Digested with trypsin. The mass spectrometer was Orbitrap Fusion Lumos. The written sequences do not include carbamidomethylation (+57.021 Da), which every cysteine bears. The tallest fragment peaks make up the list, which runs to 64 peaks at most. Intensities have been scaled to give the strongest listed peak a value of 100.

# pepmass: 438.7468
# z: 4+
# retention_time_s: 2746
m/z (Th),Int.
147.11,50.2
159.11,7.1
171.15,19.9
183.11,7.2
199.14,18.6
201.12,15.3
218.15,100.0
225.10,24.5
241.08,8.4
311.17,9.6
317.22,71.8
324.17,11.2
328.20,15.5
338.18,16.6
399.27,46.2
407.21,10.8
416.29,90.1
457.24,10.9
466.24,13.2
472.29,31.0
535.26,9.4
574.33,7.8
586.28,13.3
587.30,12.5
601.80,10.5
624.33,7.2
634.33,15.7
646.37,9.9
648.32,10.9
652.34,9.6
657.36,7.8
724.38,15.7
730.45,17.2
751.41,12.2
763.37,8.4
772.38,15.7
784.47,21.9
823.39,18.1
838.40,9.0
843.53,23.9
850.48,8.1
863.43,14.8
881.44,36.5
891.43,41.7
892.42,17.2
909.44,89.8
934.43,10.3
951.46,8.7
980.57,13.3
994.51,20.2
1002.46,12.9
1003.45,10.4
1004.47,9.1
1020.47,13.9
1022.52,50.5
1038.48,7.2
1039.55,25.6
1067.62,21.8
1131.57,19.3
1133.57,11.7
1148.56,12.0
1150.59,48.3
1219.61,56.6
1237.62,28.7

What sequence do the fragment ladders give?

The neutral mass is 1750.958 Da for the 4+ precursor at m/z 438.7468.

y ladder, read from the C-terminal end, beginning with water plus a proton (19.018):
y1 147.11: +128.09 = K
y2 218.15: +71.04 = A
y3 317.22: +99.07 = V
y4 416.29: +99.07 = V
y? 730.45: +314.16 = a mass that would fit K + W
y? 843.53: +113.08 = L/I
y? 1067.62: +224.09 = a mass that would fit H + S
What is left from the last y ion to MH+: 684.35 = a gap that this step does not resolve

The b series goes from the N-terminus, and its starting value is a proton (1.007):
b? 328.20: +327.19 = a gap that this step does not resolve
b? 457.24: +129.04 = E
b? 586.28: +129.04 = E
b? 772.38: +186.10 = a mass that would fit S + V
b? 909.44: +137.06 = H
b? 1150.59: +241.15 = a mass that would fit L/I + Q
b? 1237.62: +87.03 = S

From b 586.28, y 1067.62 and the neutral mass: 99.07 = V
From b 772.38, y 1067.62 and the neutral mass: 87.03 = S
From b 1150.59, y 730.45 and the neutral mass: 128.07 = Q
From b 1237.62, y 416.29 and the neutral mass: 99.06 = V

Sequence with mass gaps: [327.19 Da]EEVSHLQSVVVAK. L stands for leucine or isoleucine, which have the same mass.

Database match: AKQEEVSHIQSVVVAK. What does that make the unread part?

327.19 Da is AKQ, whose residues add up to 327.191.
Peptide mass: 1750.958 Da (calculated).

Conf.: confident
Labelled peaks: y_2 at 218.15, y_4 at 416.29, b_8 at 909.44, y_3 at 317.22, b_11-H2O at 1219.61, y_1 at 147.11, b_10 at 1150.59, b_8-H2O at 891.43, a_8 at 881.44, b_11 at 1237.62, SH internal at 225.10, y_8 at 843.53, y_10 at 1067.62, VV-CO internal at 171.15, VV internal at 199.14, b_8-NH3 at 892.42, y_7 at 730.45, SHI internal at 338.18, b_7 at 772.38, b_3 at 328.20, y_2-NH3 at 201.12, b_5 at 586.28, SHIQ internal at 466.24, VSH internal at 324.17, b_4 at 457.24, b_3-NH3 at 311.17, b_2-NH3 at 183.11, y_3++ at 159.11